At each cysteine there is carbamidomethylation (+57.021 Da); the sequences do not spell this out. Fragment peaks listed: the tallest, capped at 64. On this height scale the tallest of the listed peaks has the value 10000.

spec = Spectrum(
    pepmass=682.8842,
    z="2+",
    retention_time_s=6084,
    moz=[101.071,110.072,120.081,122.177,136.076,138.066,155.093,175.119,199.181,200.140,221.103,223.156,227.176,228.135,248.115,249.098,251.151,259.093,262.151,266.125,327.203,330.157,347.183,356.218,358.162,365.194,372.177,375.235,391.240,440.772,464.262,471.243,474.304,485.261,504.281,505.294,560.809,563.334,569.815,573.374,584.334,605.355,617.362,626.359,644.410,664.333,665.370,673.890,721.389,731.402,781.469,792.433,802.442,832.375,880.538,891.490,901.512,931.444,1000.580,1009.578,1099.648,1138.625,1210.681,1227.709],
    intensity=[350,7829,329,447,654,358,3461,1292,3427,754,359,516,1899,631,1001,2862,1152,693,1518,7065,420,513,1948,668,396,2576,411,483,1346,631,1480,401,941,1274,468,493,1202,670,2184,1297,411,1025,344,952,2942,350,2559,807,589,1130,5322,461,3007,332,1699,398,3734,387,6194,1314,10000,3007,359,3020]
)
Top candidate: HQVVVANILESR (almost certain, 99%)
Elemental formula: C59H101N19O18 | Monoisotopic mass: 1363.7572 Da | Matched intensity: 56% | Bond coverage: 10 of 11 | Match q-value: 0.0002 | Neutral mass: 1363.754 Da | Stretches of unproven order: L9-E10
Fragment annotation:
ion	m/z
y1 +R	175.119
y2 +S	262.151
y4 +LE	504.281
y5 +I	617.362
y6 +N	731.402
y7 +A	802.442
y8 +V	901.512
y9 +V	1000.580
y10 +V	1099.648
y11 +Q	1227.709
b2 +HQ	266.125
b3 +V	365.194
b4 +V	464.262
b5 +V	563.334
y11-NH3	1210.681
y11-H2O++	605.355
b2-H2O	248.115
b2-NH3	249.098
b3-H2O	347.183
internal-QV-CO	200.140
internal-QV	228.135
internal-QVV	327.203
immonium Q	101.071
immonium H	110.072
Probably co-isolated: LIEEVHAVVTVR (2+), giving b2 227.176, b3 356.218, y3 375.235, y4 474.304, b4 485.261, y5 573.374, y6 644.410, b6 721.389, y7 781.469, y8 880.538, b8 891.490, y9 1009.578, y10 1138.625

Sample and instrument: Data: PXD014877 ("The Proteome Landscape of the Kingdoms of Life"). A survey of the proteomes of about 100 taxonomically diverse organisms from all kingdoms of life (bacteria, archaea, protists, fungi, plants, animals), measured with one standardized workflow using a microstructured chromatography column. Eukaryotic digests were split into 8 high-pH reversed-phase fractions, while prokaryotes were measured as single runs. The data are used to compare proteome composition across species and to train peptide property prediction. Recorded for this sample: organism: Gallus gallus; fraction: high-pH fraction 7. Protease: trypsin. Fragmentation by HCD; spectra measured on Q Exactive.